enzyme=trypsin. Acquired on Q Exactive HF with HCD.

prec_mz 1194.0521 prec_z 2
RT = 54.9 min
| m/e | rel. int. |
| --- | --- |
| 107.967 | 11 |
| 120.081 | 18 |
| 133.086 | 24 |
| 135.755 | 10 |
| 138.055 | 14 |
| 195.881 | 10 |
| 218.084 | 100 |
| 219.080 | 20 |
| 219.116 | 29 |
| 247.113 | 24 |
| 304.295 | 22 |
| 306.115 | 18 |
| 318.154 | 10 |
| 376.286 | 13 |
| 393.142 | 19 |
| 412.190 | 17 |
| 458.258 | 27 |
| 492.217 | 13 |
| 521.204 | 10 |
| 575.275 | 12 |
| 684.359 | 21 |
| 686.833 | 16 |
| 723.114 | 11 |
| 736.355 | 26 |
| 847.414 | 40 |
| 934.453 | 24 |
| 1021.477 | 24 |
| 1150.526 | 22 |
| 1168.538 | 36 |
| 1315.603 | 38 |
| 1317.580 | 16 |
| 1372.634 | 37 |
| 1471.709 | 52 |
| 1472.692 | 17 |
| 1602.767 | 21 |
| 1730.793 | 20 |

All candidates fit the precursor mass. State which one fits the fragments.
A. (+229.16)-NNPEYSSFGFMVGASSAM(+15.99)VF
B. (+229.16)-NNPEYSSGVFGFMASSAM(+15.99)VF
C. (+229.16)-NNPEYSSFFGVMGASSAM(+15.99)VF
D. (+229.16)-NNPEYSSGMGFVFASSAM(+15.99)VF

Option C.

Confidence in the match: 98%
Marked peaks:
- 1471.709: b11
- 847.414: b5
- 1315.603: b9
- 1372.634: b10
- 1168.538: b8
- 219.116: M(+15.99)V-28 internal
- 458.258: b2
- 1021.477: b7
- 247.113: M(+15.99)V internal
- 934.453: b6
- 1150.526: b8-18
- 1602.767: b12
- 684.359: b4
- 1730.793: b14
- 219.080: AM(+15.99) internal
- 393.142: SSAM(+15.99) internal
- 120.081: imm(F)
- 412.190: y3